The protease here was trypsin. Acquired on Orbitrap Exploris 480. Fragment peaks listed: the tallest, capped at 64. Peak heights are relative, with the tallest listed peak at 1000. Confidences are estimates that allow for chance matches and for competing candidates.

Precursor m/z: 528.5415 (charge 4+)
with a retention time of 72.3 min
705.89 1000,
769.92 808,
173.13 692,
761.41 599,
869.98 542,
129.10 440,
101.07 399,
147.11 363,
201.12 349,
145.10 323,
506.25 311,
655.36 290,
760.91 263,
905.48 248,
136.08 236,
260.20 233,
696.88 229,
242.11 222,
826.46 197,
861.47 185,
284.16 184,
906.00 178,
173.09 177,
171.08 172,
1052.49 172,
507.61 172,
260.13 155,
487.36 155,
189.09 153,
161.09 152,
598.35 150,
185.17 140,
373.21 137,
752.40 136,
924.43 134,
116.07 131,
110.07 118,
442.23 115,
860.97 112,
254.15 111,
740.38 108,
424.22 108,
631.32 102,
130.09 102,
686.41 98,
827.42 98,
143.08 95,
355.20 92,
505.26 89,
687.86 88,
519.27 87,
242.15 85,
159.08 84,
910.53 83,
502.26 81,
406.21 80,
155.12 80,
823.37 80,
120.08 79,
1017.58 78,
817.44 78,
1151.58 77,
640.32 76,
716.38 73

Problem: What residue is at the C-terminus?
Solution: Lysine, i.e. K.

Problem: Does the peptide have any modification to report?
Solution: Modifications to report: none.

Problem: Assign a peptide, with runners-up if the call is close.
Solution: LSTASIQTNERPNPDKVLK (confidence 99%)

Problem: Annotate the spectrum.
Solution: y12(2+) at 705.89, y13(2+) at 769.92, a2 at 173.13, y13-NH3(2+) at 761.41, y15(2+) at 869.98, y1-H2O at 129.10, immonium Q at 101.07, y1 at 147.11, b2 at 201.12, int. TA-CO at 145.10, y11(2+) at 655.36, y13-H2O(2+) at 760.91, y16(2+) at 905.48, y2 at 260.20, y12-H2O(2+) at 696.88, int. STA-H2O at 242.11, y14(2+) at 826.46, y15-NH3(2+) at 861.47, b3-H2O at 284.16, int. TA at 173.09, int. ST-H2O at 171.08, int. STA at 260.13, y4 at 487.36, int. ST at 189.09, int. ST-CO at 161.09, y10(2+) at 598.35, b4 at 373.21, b5-H2O at 442.23, y15-H2O(2+) at 860.97, y1-NH3 at 130.09, b4-H2O at 355.20, int. AS at 159.08, y8 at 910.53

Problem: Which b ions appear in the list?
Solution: b2 and b4.

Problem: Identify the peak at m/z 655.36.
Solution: m/z 655.36 corresponds to y11(2+), i.e. the last 11 residues (NERPNPDKVLK), charge 2+.

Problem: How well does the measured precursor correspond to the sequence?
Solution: Theoretical m/z = 528.5418, thus error = -0.6 ppm.